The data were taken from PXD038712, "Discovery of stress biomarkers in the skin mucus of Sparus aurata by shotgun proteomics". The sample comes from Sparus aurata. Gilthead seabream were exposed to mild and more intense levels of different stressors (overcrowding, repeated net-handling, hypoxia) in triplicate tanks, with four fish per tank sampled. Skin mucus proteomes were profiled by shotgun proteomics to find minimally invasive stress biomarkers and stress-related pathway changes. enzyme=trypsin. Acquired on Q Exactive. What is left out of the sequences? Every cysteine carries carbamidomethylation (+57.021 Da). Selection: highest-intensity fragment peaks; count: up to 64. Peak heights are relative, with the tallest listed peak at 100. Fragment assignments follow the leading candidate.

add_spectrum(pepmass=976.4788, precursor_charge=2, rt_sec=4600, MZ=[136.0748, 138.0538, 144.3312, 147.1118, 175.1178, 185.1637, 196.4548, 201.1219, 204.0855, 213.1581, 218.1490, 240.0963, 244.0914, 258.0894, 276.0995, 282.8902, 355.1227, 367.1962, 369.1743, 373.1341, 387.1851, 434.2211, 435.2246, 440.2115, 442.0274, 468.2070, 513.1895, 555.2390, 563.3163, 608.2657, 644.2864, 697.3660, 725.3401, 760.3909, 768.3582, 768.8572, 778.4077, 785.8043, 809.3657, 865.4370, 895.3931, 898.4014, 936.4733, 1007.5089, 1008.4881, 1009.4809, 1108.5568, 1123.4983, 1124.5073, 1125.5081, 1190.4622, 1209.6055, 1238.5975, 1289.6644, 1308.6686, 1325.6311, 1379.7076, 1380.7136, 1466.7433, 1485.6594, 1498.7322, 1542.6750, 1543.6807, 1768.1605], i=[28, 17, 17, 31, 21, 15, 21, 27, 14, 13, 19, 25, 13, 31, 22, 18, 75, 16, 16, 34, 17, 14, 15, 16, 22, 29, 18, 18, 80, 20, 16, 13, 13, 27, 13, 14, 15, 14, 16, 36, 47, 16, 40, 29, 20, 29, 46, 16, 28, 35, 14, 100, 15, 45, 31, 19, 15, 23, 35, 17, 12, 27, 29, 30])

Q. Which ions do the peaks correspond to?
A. 136.0748 = imm(Y), 147.1118 = y1, 201.1219 = LS internal, 240.0963 = b2-H2O, 244.0914 = QD internal, 355.1227 = b3-H2O, 367.1962 = y3, 373.1341 = b3, 387.1851 = DLSA internal, 468.2070 = b4-H2O, 555.2390 = b5-H2O, 563.3163 = y5, 644.2864 = b6, 725.3401 = b7-H2O, 760.3909 = y7-H2O, 778.4077 = y7, 865.4370 = y8, 936.4733 = y9, 1007.5089 = y10, 1108.5568 = y11, 1209.6055 = y12, 1308.6686 = y13, 1379.7076 = y14, 1380.7136 = y14 isotope, 1466.7433 = y15

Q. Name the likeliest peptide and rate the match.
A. EQDLSAVTTAASSQPVGYK, 0.90

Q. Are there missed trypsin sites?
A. No missed sites.

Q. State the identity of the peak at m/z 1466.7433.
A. Ion y15 is the peak at m/z 1466.7433: the last 15 residues (SAVTTAASSQPVGYK), charge 1+.

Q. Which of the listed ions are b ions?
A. b3 and b6.

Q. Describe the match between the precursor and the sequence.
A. With a calculated m/z of 976.4840, the error comes to -5.3 ppm.